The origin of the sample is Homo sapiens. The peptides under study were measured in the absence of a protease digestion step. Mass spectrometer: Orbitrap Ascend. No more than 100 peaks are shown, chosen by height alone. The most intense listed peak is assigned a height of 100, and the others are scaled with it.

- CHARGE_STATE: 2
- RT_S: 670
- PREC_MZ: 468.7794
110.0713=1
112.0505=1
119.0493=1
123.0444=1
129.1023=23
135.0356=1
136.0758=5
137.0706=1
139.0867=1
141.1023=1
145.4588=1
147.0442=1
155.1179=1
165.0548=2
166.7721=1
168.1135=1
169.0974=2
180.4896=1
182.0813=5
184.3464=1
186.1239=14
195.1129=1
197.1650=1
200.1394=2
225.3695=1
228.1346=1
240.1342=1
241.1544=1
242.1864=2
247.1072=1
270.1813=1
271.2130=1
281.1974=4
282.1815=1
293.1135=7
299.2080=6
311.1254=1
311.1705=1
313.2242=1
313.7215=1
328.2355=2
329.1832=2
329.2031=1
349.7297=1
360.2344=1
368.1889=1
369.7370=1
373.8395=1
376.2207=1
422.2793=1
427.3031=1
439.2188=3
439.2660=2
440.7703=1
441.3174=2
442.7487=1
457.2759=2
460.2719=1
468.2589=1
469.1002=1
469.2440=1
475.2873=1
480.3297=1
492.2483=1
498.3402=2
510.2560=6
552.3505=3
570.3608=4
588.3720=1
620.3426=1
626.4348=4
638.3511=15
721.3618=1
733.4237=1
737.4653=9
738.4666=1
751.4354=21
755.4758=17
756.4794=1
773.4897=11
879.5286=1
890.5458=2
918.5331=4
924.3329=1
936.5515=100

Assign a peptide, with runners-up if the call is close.
1) GKIKAKEY, probability 99%

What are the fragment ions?
imm. Y = 136.0758, b(2)-H2O = 168.1135, b(2)-NH3 = 169.0974, y(1) = 182.0813, b(2) = 186.1239, int(KA) = 200.1394, int(KI) = 242.1864, a(3) = 271.2130, b(3)-H2O = 281.1974, b(3)-NH3 = 282.1815, y(2)-H2O = 293.1135, b(3) = 299.2080, y(2) = 311.1254, int(AKE-H2O) = 311.1705, int(IKA) = 313.2242, b(6)²⁺ = 313.7215, int(KAK) = 328.2355, int(AKE) = 329.1832, y(6)²⁺ = 376.2207, b(4) = 427.3031, y(3) = 439.2188, int(KIKA) = 441.3174, int(KAKE) = 457.2759, b(5)-H2O = 480.3297, y(4)-H2O = 492.2483, b(5) = 498.3402, y(4) = 510.2560, y(5)-H2O = 620.3426, b(6) = 626.4348, y(5) = 638.3511, y(6)-H2O = 733.4237, b(7)-H2O = 737.4653, b(7)-H2O 13C = 738.4666, y(6) = 751.4354, b(7) = 755.4758, b(7) 13C = 756.4794, y(7) = 879.5286, p = 936.5515

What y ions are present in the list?
y1, y2, y3, y4, y5, y6 and y7.

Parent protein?
CD2-associated protein (CD2AP, Q9Y5K6), residues 266 to 273.

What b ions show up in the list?
b2, b3, b4, b5, b6 and b7.

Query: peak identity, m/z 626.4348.
Peak m/z 626.4348 -> b(6): the first 6 residues (GKIKAK), charge 1+.